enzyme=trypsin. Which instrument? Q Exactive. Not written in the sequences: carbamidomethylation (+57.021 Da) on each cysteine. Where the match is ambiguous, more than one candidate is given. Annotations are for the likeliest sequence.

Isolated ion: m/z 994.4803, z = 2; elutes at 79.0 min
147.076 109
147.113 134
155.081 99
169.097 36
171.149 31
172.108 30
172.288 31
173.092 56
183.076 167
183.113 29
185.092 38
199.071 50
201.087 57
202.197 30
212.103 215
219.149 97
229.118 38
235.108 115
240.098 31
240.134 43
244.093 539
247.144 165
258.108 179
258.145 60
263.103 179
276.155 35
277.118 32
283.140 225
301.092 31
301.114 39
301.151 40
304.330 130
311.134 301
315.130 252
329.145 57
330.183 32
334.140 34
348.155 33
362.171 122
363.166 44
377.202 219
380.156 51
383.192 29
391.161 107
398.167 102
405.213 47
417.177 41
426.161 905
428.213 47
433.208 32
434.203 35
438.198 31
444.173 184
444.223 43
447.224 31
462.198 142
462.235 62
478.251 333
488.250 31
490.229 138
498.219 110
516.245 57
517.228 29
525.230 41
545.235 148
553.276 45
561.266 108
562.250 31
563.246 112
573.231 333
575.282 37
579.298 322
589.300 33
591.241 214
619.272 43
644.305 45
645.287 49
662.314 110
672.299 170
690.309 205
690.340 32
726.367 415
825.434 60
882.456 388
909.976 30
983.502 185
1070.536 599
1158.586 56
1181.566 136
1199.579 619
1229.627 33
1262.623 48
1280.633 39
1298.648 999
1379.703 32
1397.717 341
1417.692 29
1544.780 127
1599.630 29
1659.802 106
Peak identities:
147.113 → y1
276.155 → y2
377.202 → y3
478.251 → y4
579.298 → y5
726.367 → y6
825.434 → y7
882.456 → y8
983.502 → y9
1070.536 → y10
1199.579 → y11
1298.648 → y12
1397.717 → y13
1544.780 → y14
1659.802 → y15
201.087 → b2
258.108 → b3
329.145 → b4
444.173 → b5
591.241 → b6
690.309 → b7
258.145 → y2-H2O
1181.566 → y11-H2O
1280.633 → y12-H2O
1379.703 → y13-H2O
183.076 → b2-H2O
240.098 → b3-H2O
311.134 → b4-H2O
426.161 → b5-H2O
573.231 → b6-H2O
672.299 → b7-H2O
173.092 → a2
301.151 → a4
563.246 → a6
662.314 → a7
219.149 → internal FV-CO
229.118 → internal VE
235.108 → internal DF-CO
244.093 → internal GAD
247.144 → internal FV
263.103 → internal DF
315.130 → internal AGAD
334.140 → internal ADF
362.171 → internal DFV
391.161 → internal GADF
405.213 → internal TGVF
433.208 → internal ADFV
Call: EAGADFVVESTGVFTTTEK
Confidence in the match: very high
Elemental formula: C87H134N20O33; Calculated monoisotopic mass: 1986.9422 Da; Precursor mass error: +1.9 ppm; Bond coverage: 17 of 18; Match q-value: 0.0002; Observed mass: 1986.946 Da; Order not fixed by the main ion series: E1-A2